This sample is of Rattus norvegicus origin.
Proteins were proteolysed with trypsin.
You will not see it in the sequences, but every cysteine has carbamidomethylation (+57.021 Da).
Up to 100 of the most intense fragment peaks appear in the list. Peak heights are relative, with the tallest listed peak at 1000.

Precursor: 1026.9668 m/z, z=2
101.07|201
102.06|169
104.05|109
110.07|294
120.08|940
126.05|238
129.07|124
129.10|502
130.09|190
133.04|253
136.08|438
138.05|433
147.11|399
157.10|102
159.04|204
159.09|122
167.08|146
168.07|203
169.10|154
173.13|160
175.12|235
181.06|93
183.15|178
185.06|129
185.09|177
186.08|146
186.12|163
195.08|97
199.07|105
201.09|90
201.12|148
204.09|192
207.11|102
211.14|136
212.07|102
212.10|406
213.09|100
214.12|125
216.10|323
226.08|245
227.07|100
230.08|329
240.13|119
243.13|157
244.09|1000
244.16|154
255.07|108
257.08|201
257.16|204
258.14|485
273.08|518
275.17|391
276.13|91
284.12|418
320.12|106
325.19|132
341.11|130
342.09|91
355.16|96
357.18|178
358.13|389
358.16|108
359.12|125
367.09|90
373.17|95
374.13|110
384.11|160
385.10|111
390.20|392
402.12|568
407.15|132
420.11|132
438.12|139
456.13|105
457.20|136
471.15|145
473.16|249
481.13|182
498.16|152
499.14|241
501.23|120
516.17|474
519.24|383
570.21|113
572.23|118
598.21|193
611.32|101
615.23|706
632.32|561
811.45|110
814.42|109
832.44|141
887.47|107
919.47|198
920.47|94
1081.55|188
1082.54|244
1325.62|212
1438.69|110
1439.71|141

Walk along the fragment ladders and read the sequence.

The neutral mass of the precursor (m/z 1026.9668, 2+) is 2051.919 Da.

The y series is read from the C-terminus and starts from water plus a proton (19.018):
y1 147.11: +128.09 = K
y2 275.17: +128.06 = Q
y3 390.20: +115.03 = D
y4 519.24: +129.04 = E
y5 632.32: +113.08 = L/I
y7 832.44: +200.12 = a gap, perhaps L/I + S, or T + V
y8 919.47: +87.03 = S
y9 1082.54: +163.07 = Y
y11 1325.62: +243.08 = a gap, perhaps D + Q, or E + N
y12 1438.69: +113.07 = L/I
Going from the last y ion to the whole peptide (MH+): 614.24 = a gap (residues unknown)

b-ion ladder, read starting at the N-terminus, from a single proton (1.007):
b1 159.04: +158.03 = D with the terminal +43.01
b2 273.08: +114.04 = N
b3 402.12: +129.04 = E
b4 516.17: +114.05 = N
b5 615.23: +99.06 = V

Together the steps give [Carbamyl]-DNENVL[gap 243.08]YS[gap 200.12]LEDQK, with each open stretch written as its mass. L is written for L/I.

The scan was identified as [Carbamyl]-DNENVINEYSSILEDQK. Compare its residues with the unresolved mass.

- NE: calculated 243.086, observed 243.08
- SI: calculated 200.116, observed 200.12
The whole peptide comes to 2051.928 Da, against 2051.919 measured.

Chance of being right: 0.85
Peak assignments: 101.07 = immonium Q | 102.06 = immonium E | 129.10 = y1-H2O | 130.09 = y1-NH3 | 136.08 = immonium Y | 147.11 = y1 | 159.04 = b1 | 255.07 = b2-H2O | 257.16 = y2-H2O | 258.14 = y2-NH3 | 273.08 = b2 | 275.17 = y2 | 357.18 = INE internal | 358.13 = NEN internal | 358.16 = LED internal | 373.17 = y3-NH3 | 374.13 = a3 | 384.11 = b3-H2O | 385.10 = b3-NH3 | 390.20 = y3 | 402.12 = b3 | 407.15 = NEY internal | 457.20 = NENV internal | 498.16 = b4-H2O | 499.14 = b4-NH3 | 501.23 = y4-H2O | 516.17 = b4 | 519.24 = y4 | 598.21 = b5-NH3 | 615.23 = b5 | 632.32 = y5 | 814.42 = y7-H2O | 832.44 = y7 | 919.47 = y8 | 1082.54 = y9 | 1325.62 = y11 | 1438.69 = y12 | 1439.71 = y12 isotope